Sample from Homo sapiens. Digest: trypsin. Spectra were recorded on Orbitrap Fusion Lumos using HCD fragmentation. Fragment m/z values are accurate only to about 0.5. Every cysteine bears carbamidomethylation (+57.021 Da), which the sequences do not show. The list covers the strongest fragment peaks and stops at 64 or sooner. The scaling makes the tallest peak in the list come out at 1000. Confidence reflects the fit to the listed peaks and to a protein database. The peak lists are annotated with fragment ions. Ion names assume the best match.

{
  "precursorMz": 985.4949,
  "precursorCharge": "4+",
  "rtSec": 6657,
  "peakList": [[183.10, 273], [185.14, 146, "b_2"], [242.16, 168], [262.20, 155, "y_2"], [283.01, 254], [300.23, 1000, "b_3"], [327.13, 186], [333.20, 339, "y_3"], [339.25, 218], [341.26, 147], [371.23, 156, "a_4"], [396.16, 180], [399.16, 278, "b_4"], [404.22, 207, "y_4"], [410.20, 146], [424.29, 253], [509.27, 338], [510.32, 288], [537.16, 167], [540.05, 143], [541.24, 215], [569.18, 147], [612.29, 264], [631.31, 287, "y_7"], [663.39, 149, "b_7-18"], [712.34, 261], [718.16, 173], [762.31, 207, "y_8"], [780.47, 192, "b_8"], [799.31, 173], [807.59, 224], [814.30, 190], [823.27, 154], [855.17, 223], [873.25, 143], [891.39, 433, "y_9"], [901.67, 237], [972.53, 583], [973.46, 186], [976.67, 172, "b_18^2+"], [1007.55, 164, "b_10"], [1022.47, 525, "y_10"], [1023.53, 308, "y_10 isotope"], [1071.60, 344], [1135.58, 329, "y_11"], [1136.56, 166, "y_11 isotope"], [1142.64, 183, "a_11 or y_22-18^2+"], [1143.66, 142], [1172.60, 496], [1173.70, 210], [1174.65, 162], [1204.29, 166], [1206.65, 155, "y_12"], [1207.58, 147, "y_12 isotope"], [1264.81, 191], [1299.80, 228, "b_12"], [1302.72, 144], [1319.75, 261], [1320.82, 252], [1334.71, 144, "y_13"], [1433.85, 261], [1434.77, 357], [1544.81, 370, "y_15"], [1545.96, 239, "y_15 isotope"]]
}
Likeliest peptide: AIDVPGQVQVYELQPSNLEADQPLQAIMEMGAVAADK
Certainty: 0.90
Modifications: none
Explained intensity: 43%
Cleavages seen: 18 of 36
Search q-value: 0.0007
Protein: BAG family molecular chaperone regulator 3 (BAG3, O95817)
Residues: 498-534
Neutral mass: 3937.950 Da
Residues the ladder does not order: A1-I2, P5-V8, Q9-V10, Y11-E12, L13-L18, E19-Q22, P23-L24, G31-V33, D36-K37